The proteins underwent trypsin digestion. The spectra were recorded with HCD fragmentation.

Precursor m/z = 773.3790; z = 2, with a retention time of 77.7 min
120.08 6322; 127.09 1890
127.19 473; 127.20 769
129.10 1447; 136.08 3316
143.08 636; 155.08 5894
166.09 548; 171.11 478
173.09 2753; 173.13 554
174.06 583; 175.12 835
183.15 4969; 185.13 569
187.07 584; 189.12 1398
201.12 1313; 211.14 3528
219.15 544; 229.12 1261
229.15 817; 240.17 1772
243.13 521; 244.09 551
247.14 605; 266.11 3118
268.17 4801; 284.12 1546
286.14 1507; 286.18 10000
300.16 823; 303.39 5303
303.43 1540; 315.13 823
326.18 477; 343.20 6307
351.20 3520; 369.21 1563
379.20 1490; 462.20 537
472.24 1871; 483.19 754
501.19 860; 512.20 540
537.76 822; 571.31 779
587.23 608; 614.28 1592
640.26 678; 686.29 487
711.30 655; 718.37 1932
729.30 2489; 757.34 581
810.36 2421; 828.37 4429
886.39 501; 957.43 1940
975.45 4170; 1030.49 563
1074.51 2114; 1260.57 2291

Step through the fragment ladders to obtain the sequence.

The precursor has m/z 773.3790 and charge 2+, which gives a neutral mass of 1544.743 Da.

y ions, from the C-terminus, starting at water plus a proton (19.018):
y2 189.12: +170.10 = perhaps A + V, or G + L/I (order unknown)
y3 286.18: +97.06 = P
y4 343.20: +57.02 = G
y5 472.24: +129.04 = E
y6 571.31: +99.07 = V
y7 718.37: +147.06 = F
From the final y ion to the full peptide (MH+): 827.38 = a gap, left open

Beginning at a proton (1.007), read the b ions from the N-terminus:
b2 143.08: +142.07 = tentatively A + A
b4 315.13: +172.05 = perhaps D + G (order unknown)
b 501.19: +186.06 = perhaps W, or A + D, or E + G (order unknown)
b 614.28: +113.09 = L/I
b 729.30: +115.02 = D
b 828.37: +99.07 = V
b 975.45: +147.08 = F
b 1074.51: +99.06 = V
b 1260.57: +186.06 = perhaps W, or A + D, or E + G (order unknown)
The last b ion falls 267.17 short of MH+ minus water, which corresponds to a gap, left open

Sequence with mass gaps: (142.07 Da)(172.05 Da)(186.06 Da)LDVFVEGP(170.10 Da). Each L may be isoleucine.

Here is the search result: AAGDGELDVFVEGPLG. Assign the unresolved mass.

142.07 Da is AA, whose residues add up to 142.074.
172.05 Da is GD, whose residues add up to 172.048.
186.06 Da is GE, whose residues add up to 186.064.
170.10 Da is LG, whose residues add up to 170.106.
Its calculated mass is 1544.736 Da, and the precursor gives 1544.743.

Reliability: confident, 99%
Ion assignments:
m/z 286.18: y3
m/z 120.08: imm F
m/z 343.20: y4
m/z 155.08: int GP
m/z 183.15: int PL-CO
m/z 268.17: y3-H2O
m/z 828.37: b9
m/z 975.45: b10
m/z 211.14: int PL
m/z 266.11: int EGP-H2O
m/z 729.30: b8
m/z 810.36: b9-H2O
m/z 1260.57: b13
m/z 1074.51: b11
m/z 957.43: b10-H2O
m/z 718.37: y7
m/z 127.09: int GP-CO
m/z 472.24: y5
m/z 614.28: b7
m/z 284.12: int EGP
m/z 286.14: int VEG
m/z 189.12: y2
m/z 201.12: int LD-CO
m/z 229.12: int LD
m/z 501.19: b6
m/z 300.16: int GEL
m/z 315.13: b4
m/z 571.31: y6
m/z 483.19: b6-H2O
m/z 711.30: b8-H2O
m/z 143.08: b2
m/z 247.14: int VF
m/z 187.07: int GE
m/z 244.09: int AGD
m/z 219.15: int VF-CO
m/z 243.13: int EL
m/z 171.11: y2-H2O